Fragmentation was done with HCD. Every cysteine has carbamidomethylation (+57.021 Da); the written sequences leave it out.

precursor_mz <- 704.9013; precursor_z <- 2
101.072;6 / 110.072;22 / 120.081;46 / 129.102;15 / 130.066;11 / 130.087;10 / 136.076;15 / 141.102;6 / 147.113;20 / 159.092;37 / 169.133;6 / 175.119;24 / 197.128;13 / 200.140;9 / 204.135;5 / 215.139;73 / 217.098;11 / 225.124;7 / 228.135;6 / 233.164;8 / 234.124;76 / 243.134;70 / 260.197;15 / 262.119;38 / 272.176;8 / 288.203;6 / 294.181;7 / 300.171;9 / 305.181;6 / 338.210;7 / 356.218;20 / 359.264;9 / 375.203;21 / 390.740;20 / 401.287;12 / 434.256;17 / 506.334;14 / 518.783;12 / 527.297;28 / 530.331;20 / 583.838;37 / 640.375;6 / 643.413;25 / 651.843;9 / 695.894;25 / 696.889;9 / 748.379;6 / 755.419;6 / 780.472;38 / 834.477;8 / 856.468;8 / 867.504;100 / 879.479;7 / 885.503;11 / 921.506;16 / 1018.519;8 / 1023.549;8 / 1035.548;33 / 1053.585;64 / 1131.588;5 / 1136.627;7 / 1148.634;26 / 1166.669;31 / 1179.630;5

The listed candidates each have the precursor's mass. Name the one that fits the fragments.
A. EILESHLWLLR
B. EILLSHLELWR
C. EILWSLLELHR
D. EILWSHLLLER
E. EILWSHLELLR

Answer: E, EILWSHLELLR.

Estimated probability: 0.99
Peak labels: 110.072 -> imm. H, 159.092 -> imm. W, 175.119 -> y1, 215.139 -> a2, 225.124 -> b2-H2O, 243.134 -> b2, 272.176 -> int. LW-CO, 288.203 -> y2, 300.171 -> int. LW, 338.210 -> b3-H2O, 356.218 -> b3, 390.740 -> y6++, 401.287 -> y3, 434.256 -> y7++, 518.783 -> y8-NH3++, 527.297 -> y8++, 530.331 -> y4, 583.838 -> y9++, 640.375 -> y10++, 643.413 -> y5, 695.894 -> precursor-H2O++, 748.379 -> b6-H2O, 780.472 -> y6, 867.504 -> y7, 879.479 -> b7, 1053.585 -> y8, 1166.669 -> y9